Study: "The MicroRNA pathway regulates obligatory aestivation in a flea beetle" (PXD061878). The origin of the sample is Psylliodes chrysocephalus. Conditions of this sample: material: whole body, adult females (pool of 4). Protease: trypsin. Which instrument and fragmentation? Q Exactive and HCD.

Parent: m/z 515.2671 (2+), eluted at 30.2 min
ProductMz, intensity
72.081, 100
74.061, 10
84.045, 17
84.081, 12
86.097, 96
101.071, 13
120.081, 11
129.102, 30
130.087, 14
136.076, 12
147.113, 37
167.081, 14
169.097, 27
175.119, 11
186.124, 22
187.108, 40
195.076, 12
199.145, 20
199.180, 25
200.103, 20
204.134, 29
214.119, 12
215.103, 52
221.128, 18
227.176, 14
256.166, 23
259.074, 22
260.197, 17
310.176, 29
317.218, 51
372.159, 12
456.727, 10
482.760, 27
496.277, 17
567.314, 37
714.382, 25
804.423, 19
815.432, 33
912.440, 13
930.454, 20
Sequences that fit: {"VDTFASVYK": "near certain"}
Mods: none
Monoisotopic mass: 1028.5179 Da
Source protein: 40S ribosomal protein S7 (PSYICH_LOCUS10827, A0A9P0D264)
Taxon: Psylliodes chrysocephalus
Order not shown by the fragments: S6-V7
Fragment ions: 72.08 -> imm. V, 215.10 -> b(2)+, 187.11 -> a(2)+, 147.11 -> y(1)+, 567.31 -> y(5)+, 815.43 -> y(7)+, 129.10 -> y(1)-H2O+, 310.18 -> y(2)+, 714.38 -> y(6)+, 930.45 -> y(8)+, 496.28 -> y(4)+, 130.09 -> y(1)-NH3+, 912.44 -> y(8)-H2O+, 136.08 -> imm. Y, 84.08 -> imm. K-NH3, 120.08 -> imm. F, 456.73 -> y(8)-H2O++, 74.06 -> imm. T